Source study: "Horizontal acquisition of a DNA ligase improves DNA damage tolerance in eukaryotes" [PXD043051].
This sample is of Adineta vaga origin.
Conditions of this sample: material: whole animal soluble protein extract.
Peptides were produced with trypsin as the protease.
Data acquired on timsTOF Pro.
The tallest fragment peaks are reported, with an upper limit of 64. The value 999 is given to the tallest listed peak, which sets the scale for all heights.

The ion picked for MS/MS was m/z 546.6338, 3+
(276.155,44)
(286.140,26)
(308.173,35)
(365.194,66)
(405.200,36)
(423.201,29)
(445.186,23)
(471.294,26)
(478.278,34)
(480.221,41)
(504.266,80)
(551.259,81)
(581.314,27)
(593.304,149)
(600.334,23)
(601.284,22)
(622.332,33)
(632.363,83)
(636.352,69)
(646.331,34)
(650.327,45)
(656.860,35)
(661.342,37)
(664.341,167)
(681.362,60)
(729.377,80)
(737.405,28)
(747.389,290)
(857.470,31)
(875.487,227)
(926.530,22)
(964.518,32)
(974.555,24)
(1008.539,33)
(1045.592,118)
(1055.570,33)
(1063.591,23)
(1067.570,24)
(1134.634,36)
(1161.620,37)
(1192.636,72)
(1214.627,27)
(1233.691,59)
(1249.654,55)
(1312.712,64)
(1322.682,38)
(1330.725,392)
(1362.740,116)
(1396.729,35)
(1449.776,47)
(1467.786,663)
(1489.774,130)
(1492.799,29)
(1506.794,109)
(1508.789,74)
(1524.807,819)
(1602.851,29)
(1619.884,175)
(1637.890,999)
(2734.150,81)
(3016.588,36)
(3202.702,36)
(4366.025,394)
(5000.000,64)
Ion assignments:
ion	m/z
y2	276.155
int GID	286.140
b3	308.173
b4	365.194
y3	405.200
int HGID	423.201
int VKDK	471.294
b5	478.278
y4	504.266
b6	593.304
y5	632.363
a7	636.352
b7-H2O	646.331
y12-H2O^2	656.860
b7	664.341
y6-H2O	729.377
y6	747.389
y7-H2O	857.470
y7	875.487
y8	974.555
y9	1045.592
b11	1134.634
b12	1233.691
y12-H2O	1312.712
y12	1330.725
b13	1362.740
y13-H2O	1449.776
y13	1467.786
y14-H2O	1506.794
y14	1524.807
p	1637.890
Candidate sequences: {"IGHGIDAVKDKVEEK": "99%"}
Modified residues: none; Calculated monoisotopic mass: 1636.8784 Da; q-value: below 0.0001